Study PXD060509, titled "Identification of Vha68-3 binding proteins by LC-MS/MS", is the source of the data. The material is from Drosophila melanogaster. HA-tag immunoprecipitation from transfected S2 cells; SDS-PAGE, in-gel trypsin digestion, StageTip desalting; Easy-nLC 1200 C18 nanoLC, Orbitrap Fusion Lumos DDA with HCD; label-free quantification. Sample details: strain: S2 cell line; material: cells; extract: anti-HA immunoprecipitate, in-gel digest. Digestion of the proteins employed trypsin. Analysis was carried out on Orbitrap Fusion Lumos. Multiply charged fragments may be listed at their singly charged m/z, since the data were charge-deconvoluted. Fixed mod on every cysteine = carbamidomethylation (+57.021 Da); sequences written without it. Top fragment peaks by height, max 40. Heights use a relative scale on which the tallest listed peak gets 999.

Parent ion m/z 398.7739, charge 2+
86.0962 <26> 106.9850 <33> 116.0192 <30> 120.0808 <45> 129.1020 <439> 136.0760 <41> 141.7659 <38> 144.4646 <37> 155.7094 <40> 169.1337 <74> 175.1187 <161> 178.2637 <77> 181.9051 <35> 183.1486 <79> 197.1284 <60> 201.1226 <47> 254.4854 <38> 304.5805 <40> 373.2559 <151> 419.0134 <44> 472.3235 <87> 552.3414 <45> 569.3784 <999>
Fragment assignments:
569.3784  y5
175.1187  y1
373.2559  y3
472.3235  y4
169.1337  int(VP-CO)
197.1284  int(VP)
552.3414  y5-NH3
Best candidate: KVPVVVR
ID confidence: strong
PTMs: none; Explained intensity: 59%; Cleavages seen: 4 of 6; Precursor neutral mass: 795.533 Da; Residues whose order the peaks leave open: K1-V2